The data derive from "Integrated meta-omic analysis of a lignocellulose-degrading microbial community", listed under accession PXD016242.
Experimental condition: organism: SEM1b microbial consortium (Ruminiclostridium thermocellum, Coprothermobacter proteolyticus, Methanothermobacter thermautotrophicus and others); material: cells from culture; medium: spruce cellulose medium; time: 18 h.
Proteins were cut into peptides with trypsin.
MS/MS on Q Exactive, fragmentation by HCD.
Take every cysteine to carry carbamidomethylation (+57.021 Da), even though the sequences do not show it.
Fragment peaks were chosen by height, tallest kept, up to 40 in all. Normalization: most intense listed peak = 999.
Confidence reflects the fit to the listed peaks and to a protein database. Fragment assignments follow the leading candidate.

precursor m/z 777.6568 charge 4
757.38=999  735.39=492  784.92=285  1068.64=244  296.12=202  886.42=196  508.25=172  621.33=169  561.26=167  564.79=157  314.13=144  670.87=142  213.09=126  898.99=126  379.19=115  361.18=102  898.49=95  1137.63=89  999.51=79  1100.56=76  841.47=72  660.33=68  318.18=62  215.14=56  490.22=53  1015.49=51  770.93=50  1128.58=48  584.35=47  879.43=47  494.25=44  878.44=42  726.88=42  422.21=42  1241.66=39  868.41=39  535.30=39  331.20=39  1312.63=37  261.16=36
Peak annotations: 757.38 = y7, 735.39 = b13++, 784.92 = b14++, 296.12 = int. PDT-H2O, 886.42 = y8, 508.25 = b9++, 621.33 = b11++, 561.26 = y5, 564.79 = b10++, 314.13 = int. PDT, 670.87 = b12++, 213.09 = int. PD, 898.99 = b16++ 13C, 379.19 = y7++, 361.18 = y3, 898.49 = b16++, 999.51 = y9, 1100.56 = y10, 841.47 = b15++, 660.33 = y6, 215.14 = int. TL, 490.22 = y4, 1015.49 = b9, 1128.58 = b10, 879.43 = b8 13C, 878.44 = b8, 726.88 = b13-NH3++, 422.21 = b4, 1241.66 = b11, 868.41 = y8-H2O, 535.30 = b5, 1312.63 = y12
What it could be:
1. NGLHLVEDHILVEVINPDTLEPVAEGER, probability 0.99
Calculated monoisotopic mass: 3106.5935 Da
Mass error: +1.5 ppm
Bond coverage: 19 of 27
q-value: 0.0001
From protein: Phenylacetate--CoA ligase (Cthe_2792, A3DJ62)
Protein's organism: Acetivibrio thermocellus
Precursor neutral mass: 3106.598 Da